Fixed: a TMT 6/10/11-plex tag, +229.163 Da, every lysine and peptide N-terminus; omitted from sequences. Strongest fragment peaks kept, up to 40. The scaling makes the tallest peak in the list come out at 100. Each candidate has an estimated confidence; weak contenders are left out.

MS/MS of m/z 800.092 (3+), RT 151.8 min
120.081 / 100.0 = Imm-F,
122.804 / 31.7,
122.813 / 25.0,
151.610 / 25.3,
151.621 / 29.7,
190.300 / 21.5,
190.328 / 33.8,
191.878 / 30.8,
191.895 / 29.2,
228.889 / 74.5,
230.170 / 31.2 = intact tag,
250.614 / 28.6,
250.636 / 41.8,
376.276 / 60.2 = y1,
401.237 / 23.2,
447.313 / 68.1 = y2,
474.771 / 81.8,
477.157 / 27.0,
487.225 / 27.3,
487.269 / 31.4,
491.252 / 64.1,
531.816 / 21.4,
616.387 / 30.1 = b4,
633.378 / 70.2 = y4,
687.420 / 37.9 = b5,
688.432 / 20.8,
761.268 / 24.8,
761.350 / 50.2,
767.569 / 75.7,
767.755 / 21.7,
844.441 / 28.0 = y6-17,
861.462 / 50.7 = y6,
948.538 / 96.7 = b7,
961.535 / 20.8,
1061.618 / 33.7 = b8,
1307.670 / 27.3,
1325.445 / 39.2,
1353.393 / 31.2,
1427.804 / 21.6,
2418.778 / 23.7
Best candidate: TLTAANFIMDMVNNGEAK, probability 99%
Molecular formula: C98[13C]8H174N24[15N]2O32S2 | Calculated monoisotopic mass: 2397.2438 Da | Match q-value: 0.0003 | Neutral mass: 2397.254 Da | Stretches of unproven order: T1-A4, N6-F7, M9-V12, G15-E16

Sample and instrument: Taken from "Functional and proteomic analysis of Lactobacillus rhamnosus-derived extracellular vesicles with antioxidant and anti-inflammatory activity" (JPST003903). organism=Lacticaseibacillus rhamnosus. Experimental condition: strain: BS-Pro-8 (KCTC 15876BP); material: bacterial vesicles (extracellular vesicles and cell-derived vesicles, pooled); method: TMT 6-plex, nano-LC C18, Orbitrap Exploris 480; tmt channels: extracellular vesicles and cell-derived vesicles. Proteins were cut into peptides with trypsin. Precursor fragmentation: HCD.